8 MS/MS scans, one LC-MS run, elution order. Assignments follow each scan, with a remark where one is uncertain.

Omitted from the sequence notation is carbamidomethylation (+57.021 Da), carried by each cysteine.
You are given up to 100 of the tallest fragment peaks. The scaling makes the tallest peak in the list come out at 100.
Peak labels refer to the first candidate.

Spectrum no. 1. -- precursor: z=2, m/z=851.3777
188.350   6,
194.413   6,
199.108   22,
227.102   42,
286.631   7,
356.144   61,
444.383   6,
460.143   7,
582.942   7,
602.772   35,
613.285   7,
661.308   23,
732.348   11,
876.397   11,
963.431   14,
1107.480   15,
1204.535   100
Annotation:
internal PT: 199.108
internal PE: 227.102
internal PEE: 356.144
y13²⁺: 602.772
y6: 661.308
y7: 732.348
y9: 876.397
y10: 963.431
y12: 1107.480
y13: 1204.535
Proposed peptide: AAPEEPGSSGSAPTCAGR
Assignment confidence: 90%
Error: -0.9 ppm | Matched intensity: 88%

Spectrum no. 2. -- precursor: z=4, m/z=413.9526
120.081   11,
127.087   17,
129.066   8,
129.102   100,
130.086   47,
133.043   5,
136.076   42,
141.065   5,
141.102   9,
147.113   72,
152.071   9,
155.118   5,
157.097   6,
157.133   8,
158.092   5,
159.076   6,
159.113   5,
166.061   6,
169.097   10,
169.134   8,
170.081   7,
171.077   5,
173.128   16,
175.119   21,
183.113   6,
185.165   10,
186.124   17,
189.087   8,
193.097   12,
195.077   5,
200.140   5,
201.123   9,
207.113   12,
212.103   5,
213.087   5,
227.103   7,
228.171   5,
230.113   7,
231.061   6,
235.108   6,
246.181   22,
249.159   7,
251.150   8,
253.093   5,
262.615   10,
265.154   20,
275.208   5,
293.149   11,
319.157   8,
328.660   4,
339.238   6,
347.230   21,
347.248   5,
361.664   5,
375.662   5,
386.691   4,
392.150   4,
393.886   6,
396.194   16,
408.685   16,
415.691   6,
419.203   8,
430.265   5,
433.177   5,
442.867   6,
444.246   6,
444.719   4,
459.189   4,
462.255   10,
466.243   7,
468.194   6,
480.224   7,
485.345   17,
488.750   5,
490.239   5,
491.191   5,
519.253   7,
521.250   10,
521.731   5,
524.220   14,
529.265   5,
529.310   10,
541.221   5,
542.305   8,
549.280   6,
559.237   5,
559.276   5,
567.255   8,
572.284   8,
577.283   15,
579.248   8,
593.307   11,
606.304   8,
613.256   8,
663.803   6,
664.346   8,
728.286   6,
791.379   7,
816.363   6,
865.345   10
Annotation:
y1-H2O: 129.102
y1-NH3: 130.086
y1: 147.113
a2: 186.124
y2-H2O: 228.171
y2: 246.181
y3: 347.230
y11³⁺: 442.867
y4-H2O: 444.246
y4: 462.255
internal HDRD: 524.220
y5-H2O: 559.276
y5: 577.283
y11²⁺: 663.803
Proposed peptide: NVIHDRDPEDDTVK
Assignment confidence: 90%
Error: +0.7 ppm | Matched intensity: 33%

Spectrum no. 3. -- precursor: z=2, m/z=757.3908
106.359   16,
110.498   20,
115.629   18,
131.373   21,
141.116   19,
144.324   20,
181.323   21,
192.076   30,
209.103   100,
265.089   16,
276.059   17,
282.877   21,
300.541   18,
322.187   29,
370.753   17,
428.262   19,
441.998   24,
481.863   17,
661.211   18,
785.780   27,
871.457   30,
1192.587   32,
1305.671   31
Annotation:
b2: 209.103
b3: 322.187
y7: 871.457
y10: 1192.587
y11: 1305.671
Proposed peptide: AHISFSPTLEQQR
Assignment confidence: 90%
Error: -1.0 ppm | Matched intensity: 38%

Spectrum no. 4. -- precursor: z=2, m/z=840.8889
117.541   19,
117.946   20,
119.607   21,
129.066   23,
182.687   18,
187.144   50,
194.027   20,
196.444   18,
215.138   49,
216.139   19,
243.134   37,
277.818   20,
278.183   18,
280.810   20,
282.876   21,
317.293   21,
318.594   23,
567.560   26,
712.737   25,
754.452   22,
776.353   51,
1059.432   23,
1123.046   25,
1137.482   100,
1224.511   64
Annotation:
a2: 187.144
b2: 215.138
y10: 1137.482
y11: 1224.511
Proposed peptide: TLLESPANEYSADDR
Assignment confidence: 60%
Other contenders: another sequence or form 40%

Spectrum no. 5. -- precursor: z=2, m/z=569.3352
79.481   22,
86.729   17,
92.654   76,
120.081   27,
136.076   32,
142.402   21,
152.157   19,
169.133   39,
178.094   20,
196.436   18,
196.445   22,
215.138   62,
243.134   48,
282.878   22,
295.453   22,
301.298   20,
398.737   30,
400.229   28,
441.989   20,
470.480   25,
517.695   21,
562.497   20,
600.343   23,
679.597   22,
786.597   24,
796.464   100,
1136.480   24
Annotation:
a2: 215.138
b2: 243.134
y7²⁺: 398.737
y3: 400.229
y5: 600.343
y7: 796.464
Proposed peptide: EIVPVSIPQR
Assignment confidence: 90%
Error: +0.4 ppm | Matched intensity: 35%

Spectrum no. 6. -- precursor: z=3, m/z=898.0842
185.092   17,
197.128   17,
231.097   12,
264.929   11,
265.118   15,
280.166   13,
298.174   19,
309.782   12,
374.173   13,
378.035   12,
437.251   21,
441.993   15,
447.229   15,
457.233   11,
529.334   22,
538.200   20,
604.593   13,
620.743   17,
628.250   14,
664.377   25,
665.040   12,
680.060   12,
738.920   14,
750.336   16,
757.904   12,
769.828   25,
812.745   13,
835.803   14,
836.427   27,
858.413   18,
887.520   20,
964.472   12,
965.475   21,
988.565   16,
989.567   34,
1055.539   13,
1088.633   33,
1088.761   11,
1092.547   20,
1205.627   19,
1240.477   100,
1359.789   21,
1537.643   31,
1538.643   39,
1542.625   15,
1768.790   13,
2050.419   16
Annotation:
y3: 437.251
y5: 664.377
y7: 836.427
y9: 1092.547
y10: 1205.627
Proposed peptide: SGCDGADNGGNAAVLQLQQGDQVYVR
Assignment confidence: 60%
Other contenders: another sequence or form 40%

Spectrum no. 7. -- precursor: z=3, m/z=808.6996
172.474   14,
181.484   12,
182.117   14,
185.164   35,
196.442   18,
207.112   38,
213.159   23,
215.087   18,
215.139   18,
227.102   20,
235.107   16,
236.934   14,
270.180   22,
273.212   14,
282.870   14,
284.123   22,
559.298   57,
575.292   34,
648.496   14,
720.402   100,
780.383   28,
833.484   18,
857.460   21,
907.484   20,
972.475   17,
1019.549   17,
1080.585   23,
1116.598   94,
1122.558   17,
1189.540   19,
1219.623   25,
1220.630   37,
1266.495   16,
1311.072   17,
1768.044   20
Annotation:
a2: 185.164
b2: 213.159
b3: 270.180
y4: 559.298
y7: 857.460
y10: 1189.540
Proposed peptide: IVGIGYNCM(ox)PNGCDGQLPWTR
Assignment confidence: 90%
Error: -2.1 ppm | Matched intensity: 20%
Further peaks fit a co-eluting peptide: LEPPQTQIDCQPGELPTVFTR [z=3] - y6 720.402, y7 833.484, b8 907.484, y9 1019.549, y10 1116.598

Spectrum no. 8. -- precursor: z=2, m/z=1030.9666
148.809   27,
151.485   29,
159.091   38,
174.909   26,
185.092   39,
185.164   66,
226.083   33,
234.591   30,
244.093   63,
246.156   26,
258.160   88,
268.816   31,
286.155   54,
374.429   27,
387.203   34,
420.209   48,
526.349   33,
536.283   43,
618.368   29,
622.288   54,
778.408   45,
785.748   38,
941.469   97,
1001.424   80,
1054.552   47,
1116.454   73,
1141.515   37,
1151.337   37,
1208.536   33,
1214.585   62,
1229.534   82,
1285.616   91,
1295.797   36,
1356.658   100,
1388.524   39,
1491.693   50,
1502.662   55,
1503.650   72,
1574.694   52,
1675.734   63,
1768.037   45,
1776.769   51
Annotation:
immonium W: 159.091
a2: 258.160
b2: 286.155
b3: 387.203
y4: 420.209
y6: 622.288
y9: 1001.424
y10: 1116.454
y11: 1229.534
y13: 1502.662
Proposed peptide: WVTTACLLDYDTMASADK
Assignment confidence: 90%
Error: -2.1 ppm | Matched intensity: 29%
Further peaks fit a co-eluting peptide: VLNESYAACLYLENQFK [z=2] - y4 536.283, y6 778.408, y7 941.469, y8 1054.552, y9 1214.585, y10 1285.616, y11 1356.658

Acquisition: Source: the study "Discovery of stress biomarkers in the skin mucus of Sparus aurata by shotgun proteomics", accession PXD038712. Organism(s): Sparus aurata. Digestion was done with trypsin. Tandem mass spectra were obtained on Q Exactive.